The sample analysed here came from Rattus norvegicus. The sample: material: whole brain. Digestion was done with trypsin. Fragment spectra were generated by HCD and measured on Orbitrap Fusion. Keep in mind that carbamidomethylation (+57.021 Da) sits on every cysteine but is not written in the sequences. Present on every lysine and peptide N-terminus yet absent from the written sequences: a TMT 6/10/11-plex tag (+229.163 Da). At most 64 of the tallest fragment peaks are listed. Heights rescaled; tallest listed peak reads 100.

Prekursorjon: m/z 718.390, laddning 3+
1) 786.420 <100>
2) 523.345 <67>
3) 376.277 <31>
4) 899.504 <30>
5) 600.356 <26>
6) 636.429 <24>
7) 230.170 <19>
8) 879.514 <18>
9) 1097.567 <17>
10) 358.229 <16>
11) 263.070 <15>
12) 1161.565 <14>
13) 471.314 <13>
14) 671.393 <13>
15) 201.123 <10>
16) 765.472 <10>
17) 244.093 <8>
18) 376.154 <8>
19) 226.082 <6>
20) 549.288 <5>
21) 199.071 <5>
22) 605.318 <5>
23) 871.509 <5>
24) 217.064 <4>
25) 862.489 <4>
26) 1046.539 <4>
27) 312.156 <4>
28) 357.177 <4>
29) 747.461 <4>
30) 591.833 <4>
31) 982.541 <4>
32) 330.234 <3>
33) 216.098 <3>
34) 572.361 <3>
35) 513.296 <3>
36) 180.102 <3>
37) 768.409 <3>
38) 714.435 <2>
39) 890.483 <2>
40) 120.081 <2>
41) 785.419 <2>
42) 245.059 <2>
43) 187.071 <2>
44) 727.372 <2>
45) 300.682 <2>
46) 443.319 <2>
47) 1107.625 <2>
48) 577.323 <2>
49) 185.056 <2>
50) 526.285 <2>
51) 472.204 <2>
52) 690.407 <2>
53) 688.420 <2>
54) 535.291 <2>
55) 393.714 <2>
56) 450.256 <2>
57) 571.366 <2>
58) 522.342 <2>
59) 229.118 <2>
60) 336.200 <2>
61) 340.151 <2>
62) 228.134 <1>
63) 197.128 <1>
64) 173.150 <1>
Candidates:
#1 QLEADIM(+15.99)DINEIFK (0.99)
Modified residues: oxidation on M7
Molecular formula: C90[13C]8H159N19[15N]2O30S
Intensity explained: 88%
Bonds covered: 13 of 13
From protein: Syntaxin-7 (Stx7, O70257)
Location: 177-190
Order not shown by the fragments: none
Annotated peaks:
1) 786.420 <100> [b5]
2) 523.345 <67> [y2]
3) 376.277 <31> [y1]
4) 899.504 <30> [b6]
5) 600.356 <26> [b3]
6) 636.429 <24> [y3]
7) 230.170 <19> [tag ion]
8) 879.514 <18> [y5]
9) 1097.567 <17> [b8-CH4SO]
10) 358.229 <16> [b1]
11) 263.070 <15> [internal M(+15.99)D]
12) 1161.565 <14> [b8]
13) 471.314 <13> [b2]
14) 671.393 <13> [b4]
15) 201.123 <10> [internal DI-CO]
16) 765.472 <10> [y4]
17) 244.093 <8> [internal NE]
18) 376.154 <8> [internal DIM(+15.99)]
19) 226.082 <6> [internal NE-H2O]
20) 549.288 <5> [n/a]
21) 199.071 <5> [n/a]
22) 605.318 <5> [n/a]
23) 871.509 <5> [a6]
24) 217.064 <4> [n/a]
25) 862.489 <4> [y5-NH3]
26) 1046.539 <4> [b7]
27) 312.156 <4> [n/a]
28) 357.177 <4> [internal INE]
29) 747.461 <4> [y4-H2O]
30) 591.833 <4> [n/a]
31) 982.541 <4> [b7-CH4SO]
32) 330.234 <3> [a1]
33) 216.098 <3> [internal NE-CO]
34) 572.361 <3> [a3]
35) 513.296 <3> [n/a]
36) 180.102 <3> [n/a]
37) 768.409 <3> [b5-H2O]
38) 714.435 <2> [n/a]
39) 890.483 <2> [n/a]
40) 120.081 <2> [imm(F)]
41) 785.419 <2> [n/a]
42) 245.059 <2> [n/a]
43) 187.071 <2> [internal AD]
44) 727.372 <2> [n/a]
45) 300.682 <2> [n/a]
46) 443.319 <2> [a2]
47) 1107.625 <2> [y7]
48) 577.323 <2> [n/a]
49) 185.056 <2> [n/a]
50) 526.285 <2> [n/a]
51) 472.204 <2> [internal DINE]
52) 690.407 <2> [n/a]
53) 688.420 <2> [n/a]
54) 535.291 <2> [n/a]
55) 393.714 <2> [n/a]
56) 450.256 <2> [n/a]
57) 571.366 <2> [n/a]
58) 522.342 <2> [n/a]
59) 229.118 <2> [internal DI]
60) 336.200 <2> [n/a]
61) 340.151 <2> [n/a]
62) 228.134 <1> [internal IN]
63) 197.128 <1> [n/a]
64) 173.150 <1> [n/a]